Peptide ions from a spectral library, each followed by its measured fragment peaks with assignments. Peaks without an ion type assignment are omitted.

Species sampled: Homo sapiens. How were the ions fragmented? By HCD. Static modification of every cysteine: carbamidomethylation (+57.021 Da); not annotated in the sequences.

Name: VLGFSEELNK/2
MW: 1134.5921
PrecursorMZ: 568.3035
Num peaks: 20
120.081 17 immonium F
129.102 13 y1-H2O
130.086 5 y1-NH3
147.113 7 y1
185.165 100 a2
213.160 29 b2
217.083 4 int(SE)
244.129 4 y2-NH3
261.156 16 y2
270.181 10 b3
346.125 5 int(SEE)
374.240 13 y3
459.208 4 int(SEEL)
503.284 11 y4
632.326 6 y5
719.358 24 y6
866.427 8 y7
906.424 4 y8-NH3
923.448 56 y8
1036.536 8 y9
Confidence: 0.99

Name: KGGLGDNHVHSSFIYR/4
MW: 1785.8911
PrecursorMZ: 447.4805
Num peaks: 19
110.072 61 immonium H
120.081 66 immonium F
136.076 15 immonium Y
175.120 46 y1
237.135 16 int(HV)
252.110 11 int(NH)
321.157 28 y2-NH3
338.183 100 y2
451.268 84 y3
511.251 14 b6-NH3
528.281 14 b6
598.338 75 y4
685.370 34 y5
716.343 15 y12++
762.355 11 b8-NH3
772.400 33 y6
861.424 12 b9-NH3
878.450 18 b9
909.460 32 y7
Confidence: 0.99